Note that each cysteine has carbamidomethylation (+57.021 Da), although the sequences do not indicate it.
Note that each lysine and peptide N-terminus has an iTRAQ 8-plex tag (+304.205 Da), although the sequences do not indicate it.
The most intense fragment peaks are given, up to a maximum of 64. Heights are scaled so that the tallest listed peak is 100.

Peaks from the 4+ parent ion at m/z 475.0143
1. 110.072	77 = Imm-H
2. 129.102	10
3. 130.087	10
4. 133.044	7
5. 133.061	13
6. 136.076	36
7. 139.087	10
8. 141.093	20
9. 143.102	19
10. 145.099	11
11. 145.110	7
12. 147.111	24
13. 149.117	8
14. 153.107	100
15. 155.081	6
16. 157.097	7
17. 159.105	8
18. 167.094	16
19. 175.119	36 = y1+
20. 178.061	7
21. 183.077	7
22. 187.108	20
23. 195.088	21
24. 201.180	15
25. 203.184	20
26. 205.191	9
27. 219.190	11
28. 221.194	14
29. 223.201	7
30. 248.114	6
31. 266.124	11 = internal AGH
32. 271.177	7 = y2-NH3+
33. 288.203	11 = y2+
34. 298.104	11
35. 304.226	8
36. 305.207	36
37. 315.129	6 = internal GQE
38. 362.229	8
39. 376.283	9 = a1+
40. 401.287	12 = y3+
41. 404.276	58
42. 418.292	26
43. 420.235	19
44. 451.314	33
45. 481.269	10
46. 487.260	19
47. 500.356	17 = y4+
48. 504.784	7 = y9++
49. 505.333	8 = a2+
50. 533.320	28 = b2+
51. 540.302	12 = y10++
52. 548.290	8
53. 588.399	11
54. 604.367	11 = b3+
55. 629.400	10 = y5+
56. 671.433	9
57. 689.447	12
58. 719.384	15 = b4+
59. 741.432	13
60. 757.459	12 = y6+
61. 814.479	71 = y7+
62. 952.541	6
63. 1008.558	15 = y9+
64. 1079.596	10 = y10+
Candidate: VEADVAGHGQEVLIR (0.99)
PTMs: only the fixed ones | Formula: C75[13C]7H137N24[15N]O26 | Mass error: -4.8 ppm | Explained intensity: 34% | Bond coverage: 12 of 14 | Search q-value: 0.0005 | Order not fixed by the main ion series: V1-E2, G7-H8

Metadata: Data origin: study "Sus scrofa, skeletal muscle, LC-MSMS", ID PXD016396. Origin (species): Sus scrofa domesticus. Experimental condition: run type: fraction series; strain: Duroc x Landrace x Large White crossbred; material: longissimus dorsi skeletal muscle; multiplexed diets: control (1.31% lysine), lysine deficiency (0.83% lysine), lysine rescue, pooled reference; fraction: 10. Cleavage enzyme: trypsin. The measurements used Orbitrap Fusion as the mass spectrometer and HCD for fragmentation.